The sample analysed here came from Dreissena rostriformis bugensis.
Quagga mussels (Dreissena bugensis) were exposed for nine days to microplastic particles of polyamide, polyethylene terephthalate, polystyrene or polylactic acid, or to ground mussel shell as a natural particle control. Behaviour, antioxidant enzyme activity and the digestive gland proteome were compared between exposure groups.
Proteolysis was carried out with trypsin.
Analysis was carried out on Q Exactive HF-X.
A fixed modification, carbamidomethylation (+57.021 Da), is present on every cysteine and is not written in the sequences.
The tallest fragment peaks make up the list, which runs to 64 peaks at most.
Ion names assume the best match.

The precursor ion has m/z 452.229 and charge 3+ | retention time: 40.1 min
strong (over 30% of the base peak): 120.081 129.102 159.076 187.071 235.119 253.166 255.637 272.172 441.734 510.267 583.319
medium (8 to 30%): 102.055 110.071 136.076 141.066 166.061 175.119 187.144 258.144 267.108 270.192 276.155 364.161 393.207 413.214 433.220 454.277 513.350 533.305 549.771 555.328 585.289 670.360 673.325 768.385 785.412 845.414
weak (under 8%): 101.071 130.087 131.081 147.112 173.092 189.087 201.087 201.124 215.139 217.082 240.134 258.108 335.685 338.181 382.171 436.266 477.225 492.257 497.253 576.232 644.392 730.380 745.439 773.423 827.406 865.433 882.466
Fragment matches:
ion	m/z
imm. F	120.081
y4	510.267
b5	583.319
y1-H2O	129.102
b2-NH3	253.166
y4++	255.637
y3	413.214
b7	845.414
imm. H	110.071
a5	555.328
b3-H2O++	175.119
imm. E	102.055
b2	270.192
b4	454.277
internal PHE	364.161
y2	276.155
y2-H2O	258.144
y1-NH3	130.087
y4-H2O	492.257
y1	147.112
internal PSEFD	576.232
b4-H2O	436.266
b7-H2O	827.406
Proposed sequence: LRPSEFDPHEK
Assignment confidence: near certain
Modified residues: none
Elemental formula: C60H91N17O19
Share of listed intensity explained: 45%
Bonds covered: 7 of 10
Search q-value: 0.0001
Residues whose order the peaks leave open: L1-R2, P3-S4, F6-D7